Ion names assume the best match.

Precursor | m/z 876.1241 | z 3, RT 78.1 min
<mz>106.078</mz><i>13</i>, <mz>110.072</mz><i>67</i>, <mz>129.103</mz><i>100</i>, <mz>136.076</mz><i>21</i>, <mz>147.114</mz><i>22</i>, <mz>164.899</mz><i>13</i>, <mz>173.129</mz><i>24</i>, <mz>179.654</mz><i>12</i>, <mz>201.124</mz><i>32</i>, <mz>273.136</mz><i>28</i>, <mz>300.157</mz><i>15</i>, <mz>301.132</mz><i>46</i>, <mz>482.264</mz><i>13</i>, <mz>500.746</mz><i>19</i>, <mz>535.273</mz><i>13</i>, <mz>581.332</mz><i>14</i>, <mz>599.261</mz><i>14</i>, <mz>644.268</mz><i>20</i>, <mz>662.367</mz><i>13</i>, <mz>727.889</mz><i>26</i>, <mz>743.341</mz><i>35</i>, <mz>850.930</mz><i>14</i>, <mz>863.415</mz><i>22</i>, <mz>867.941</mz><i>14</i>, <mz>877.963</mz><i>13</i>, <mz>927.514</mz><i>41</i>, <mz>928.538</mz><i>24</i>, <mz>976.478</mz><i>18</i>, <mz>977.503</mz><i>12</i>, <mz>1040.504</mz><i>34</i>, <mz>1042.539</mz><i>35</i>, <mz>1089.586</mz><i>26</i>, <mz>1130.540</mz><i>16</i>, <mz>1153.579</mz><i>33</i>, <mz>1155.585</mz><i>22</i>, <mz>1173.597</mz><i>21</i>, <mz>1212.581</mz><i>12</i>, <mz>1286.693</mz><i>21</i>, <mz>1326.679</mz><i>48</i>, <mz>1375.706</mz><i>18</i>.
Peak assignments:
y(1) +K: 147.11
y(8): 927.51
y(9) +D: 1042.54
y(10) +M: 1173.60
y(11) +I: 1286.69
b(2) +HY: 301.13
b(5) +VDE: 644.27
b(6) +V: 743.34
b(8)^2+ +KE: 500.75
y(1)-H2O: 129.10
y(10)-H2O: 1155.59
a(2): 273.14
imm(H): 110.07
imm(Y): 136.08
Candidates: {"HYVDEVKEVIQIMDPEQEIALK": 0.90}
Theoretical neutral mass: 2625.3360 Da
Bond coverage: 9 of 21
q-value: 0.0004
Protein's organism: Saccharomyces cerevisiae

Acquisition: The material is from Saccharomyces cerevisiae. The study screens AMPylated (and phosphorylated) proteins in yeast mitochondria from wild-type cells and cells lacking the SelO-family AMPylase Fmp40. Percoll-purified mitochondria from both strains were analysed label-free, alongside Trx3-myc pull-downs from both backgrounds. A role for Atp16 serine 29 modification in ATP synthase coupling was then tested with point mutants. Sample details: material: mitochondria; genotype: fmp40 deletion; method: Orbitrap Exploris 480, DDA positive mode. Peptides were produced with trypsin as the protease. Ion dissociation was performed by HCD.